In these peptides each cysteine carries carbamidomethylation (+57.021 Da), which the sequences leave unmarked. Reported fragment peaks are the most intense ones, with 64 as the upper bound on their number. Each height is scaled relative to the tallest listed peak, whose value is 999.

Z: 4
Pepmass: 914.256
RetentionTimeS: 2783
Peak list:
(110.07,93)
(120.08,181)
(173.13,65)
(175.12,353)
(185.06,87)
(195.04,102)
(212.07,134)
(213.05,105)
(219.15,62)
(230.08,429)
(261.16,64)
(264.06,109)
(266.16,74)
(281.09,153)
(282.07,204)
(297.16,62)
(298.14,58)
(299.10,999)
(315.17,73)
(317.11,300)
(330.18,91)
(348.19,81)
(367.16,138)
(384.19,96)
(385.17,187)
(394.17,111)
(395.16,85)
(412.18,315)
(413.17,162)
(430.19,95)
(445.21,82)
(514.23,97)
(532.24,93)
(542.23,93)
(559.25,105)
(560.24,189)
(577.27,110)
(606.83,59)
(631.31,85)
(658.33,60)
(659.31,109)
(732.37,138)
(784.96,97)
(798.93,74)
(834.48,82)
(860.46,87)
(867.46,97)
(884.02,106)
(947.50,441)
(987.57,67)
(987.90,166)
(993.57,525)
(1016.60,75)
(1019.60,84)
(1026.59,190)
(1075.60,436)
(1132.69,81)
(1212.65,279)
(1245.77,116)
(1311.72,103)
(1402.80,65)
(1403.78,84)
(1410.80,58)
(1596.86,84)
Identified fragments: 175.12 y1; 732.37 y6; 860.46 y7; 947.50 y8; 1075.60 y9; 1212.65 y10; 606.83 y10^2; 1311.72 y11; 1410.80 y12; 1596.86 y14; 798.93 y14^2; 867.46 y15^2; 993.57 y27^3; 1026.59 y28^3; 230.08 b2; 317.11 b3; 430.19 b4; 577.27 b5; 212.07 b2-H2O; 213.05 b2-NH3; 299.10 b3-H2O; 412.18 b4-H2O; 413.17 b4-NH3; 559.25 b5-H2O; 560.24 b5-NH3; 658.33 b6-H2O; 659.31 b6-NH3; 261.16 internal-LF; 266.16 internal-HK; 297.16 internal-NSL-H2O; 315.17 internal-NSL; 330.18 internal-SLF-H2O; 348.19 internal-SLF; 110.07 Imm-H; 120.08 Imm-F
Candidates, best first:
#1 DNSLFVPTPVQRGALVLIHGEVVHKSKQNLSDR [highly likely, 90%]
Molecular formula: C161H265N49O48
Calculated mass: 3652.9802 Da
Explained intensity: 70%
Bonds covered: 15 of 32
Protein match: Phytanoyl-CoA dioxygenase domain-containing protein 1 (PHYHD1, Q5SRE7)

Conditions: The sample was obtained from Homo sapiens. The proteins had been digested by trypsin. Fragmented by HCD.